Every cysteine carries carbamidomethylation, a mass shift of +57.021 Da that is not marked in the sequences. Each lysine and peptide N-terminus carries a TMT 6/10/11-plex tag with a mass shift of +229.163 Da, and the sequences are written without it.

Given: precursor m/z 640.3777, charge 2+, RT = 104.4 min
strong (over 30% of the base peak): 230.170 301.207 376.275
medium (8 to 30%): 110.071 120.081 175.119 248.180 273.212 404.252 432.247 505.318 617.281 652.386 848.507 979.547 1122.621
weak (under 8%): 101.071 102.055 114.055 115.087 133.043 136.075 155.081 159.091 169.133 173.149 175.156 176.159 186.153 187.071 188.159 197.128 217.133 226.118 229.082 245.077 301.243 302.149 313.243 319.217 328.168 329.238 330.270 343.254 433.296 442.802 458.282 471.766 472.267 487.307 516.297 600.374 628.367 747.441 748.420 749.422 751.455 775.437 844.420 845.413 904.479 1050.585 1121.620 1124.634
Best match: AMPVFEK [0.99]
Modifications: only the fixed ones
Elemental formula: C54[13C]8H100N10[15N]2O14S
Theoretical neutral mass: 1278.7412 Da
Mass error: -0.3 ppm
Share of listed intensity explained: 66%
Precursor neutral mass: 1278.741 Da
Order not shown by the fragments: none
Fragment assignments:
376.275 y1
505.318 y2
652.386 y3
751.455 y4
848.507 y5
979.547 y6
301.207 b1
432.247 b2
628.367 b4
775.437 b5
904.479 b6
487.307 y2-H2O
273.212 a1
404.252 a2
600.374 a4
747.441 a5
169.133 PV-CO internal
197.128 PV internal
328.168 MPV internal
102.055 imm. E
120.081 imm. F
230.170 cleaved tag

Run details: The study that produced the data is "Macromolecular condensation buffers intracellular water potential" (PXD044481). Organism(s): Mus musculus. Recorded for this sample: material: primary lung fibroblasts; tmt channels: control, hypoosmotic, hyperosmotic, low temperature, high temperature (duplicates) mixed in one run. The proteins were cleaved with trypsin. MS/MS on Q Exactive, fragmentation by HCD.